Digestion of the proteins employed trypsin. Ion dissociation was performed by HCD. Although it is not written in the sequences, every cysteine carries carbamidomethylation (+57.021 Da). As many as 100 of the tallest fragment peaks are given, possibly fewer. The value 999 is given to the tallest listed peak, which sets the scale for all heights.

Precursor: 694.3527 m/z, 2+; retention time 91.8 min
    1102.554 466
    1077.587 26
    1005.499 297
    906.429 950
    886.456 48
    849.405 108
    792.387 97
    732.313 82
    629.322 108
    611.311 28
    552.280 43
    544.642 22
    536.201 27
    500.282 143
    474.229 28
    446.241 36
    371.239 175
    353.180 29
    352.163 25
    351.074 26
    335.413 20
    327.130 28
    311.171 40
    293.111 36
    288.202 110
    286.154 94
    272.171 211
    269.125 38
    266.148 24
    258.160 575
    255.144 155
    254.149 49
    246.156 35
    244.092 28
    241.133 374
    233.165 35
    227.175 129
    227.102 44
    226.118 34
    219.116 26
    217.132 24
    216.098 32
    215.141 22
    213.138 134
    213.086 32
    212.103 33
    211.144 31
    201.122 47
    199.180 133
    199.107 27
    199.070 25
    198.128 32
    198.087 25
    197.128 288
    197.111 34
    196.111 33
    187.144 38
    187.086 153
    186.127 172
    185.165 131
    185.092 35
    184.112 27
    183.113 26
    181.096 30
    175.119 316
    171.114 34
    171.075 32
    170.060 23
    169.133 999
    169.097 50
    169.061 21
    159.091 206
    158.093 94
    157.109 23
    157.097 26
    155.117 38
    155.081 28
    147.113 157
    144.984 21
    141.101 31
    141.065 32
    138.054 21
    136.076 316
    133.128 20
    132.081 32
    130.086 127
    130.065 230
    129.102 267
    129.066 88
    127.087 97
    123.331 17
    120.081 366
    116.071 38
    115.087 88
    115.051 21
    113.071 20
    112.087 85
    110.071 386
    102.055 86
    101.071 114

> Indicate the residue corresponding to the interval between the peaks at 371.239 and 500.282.
The gap is 129.043, which matches glutamate (E), residue mass 129.043.

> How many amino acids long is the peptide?
Its length is 12 residues.

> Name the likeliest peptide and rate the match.
WVPVGGYEEVPR
Est. probability: 0.99
Also possible: nothing close

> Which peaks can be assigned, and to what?
175.12  y1
272.17  y2
371.24  y3
500.28  y4
629.32  y5
792.39  y6
849.41  y7
906.43  y8
1005.50  y9
1102.55  y10
286.15  b2
157.11  y1-H2O
158.09  y1-NH3
255.14  y2-NH3
611.31  y5-H2O
258.16  a2
254.15  internal PVG
311.17  internal PVGG
102.06  immonium E
112.09  immonium R-NH3
136.08  immonium Y
159.09  immonium W

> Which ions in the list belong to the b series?
b2.